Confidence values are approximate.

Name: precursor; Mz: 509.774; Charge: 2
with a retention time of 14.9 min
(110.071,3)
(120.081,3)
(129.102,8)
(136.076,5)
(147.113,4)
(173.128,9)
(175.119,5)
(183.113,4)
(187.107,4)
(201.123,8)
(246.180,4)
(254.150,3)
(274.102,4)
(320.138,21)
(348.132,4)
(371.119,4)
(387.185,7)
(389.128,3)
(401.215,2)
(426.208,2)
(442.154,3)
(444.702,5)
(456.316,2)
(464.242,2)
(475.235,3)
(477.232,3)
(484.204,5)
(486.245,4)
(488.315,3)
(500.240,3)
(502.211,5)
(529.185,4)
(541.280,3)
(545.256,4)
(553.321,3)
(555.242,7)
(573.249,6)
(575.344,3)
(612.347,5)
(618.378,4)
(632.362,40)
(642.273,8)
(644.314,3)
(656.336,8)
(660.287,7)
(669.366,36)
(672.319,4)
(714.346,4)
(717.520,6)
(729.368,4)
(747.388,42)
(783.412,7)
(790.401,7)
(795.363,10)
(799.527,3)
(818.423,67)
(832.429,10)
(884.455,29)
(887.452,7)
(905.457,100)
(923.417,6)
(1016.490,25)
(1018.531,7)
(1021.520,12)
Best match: LSADGSELVK - almost certain, 99%
Molecular formula: C43H75N11O17
Calculated mass: 1017.5342 Da
Explained intensity: 52%
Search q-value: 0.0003
Residues the ladder does not order: S6-E7
Identified fragments: y1-H2O at 129.102, y1 at 147.113, a2 at 173.128, b2-H2O at 183.113, b2 at 201.123, y2 at 246.180, b3-H2O at 254.150, internal SAD at 274.102, b4 at 387.185, internal DGSE at 389.128, y5 at 575.344, y6 at 632.362, b7-H2O at 642.273, b7 at 660.287, y7-H2O at 729.368, y7 at 747.388, y8 at 818.423, y9-H2O at 887.452, y9 at 905.457

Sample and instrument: Sample source (organism): Chlamydomonas reinhardtii. Sample conditions: material: cells, membrane-enriched pellet; treatment: control (UV-B blocked); time: 16 h; medium: High Salt Medium. Digestion of the proteins employed trypsin. The measurements were made on Q Exactive HF.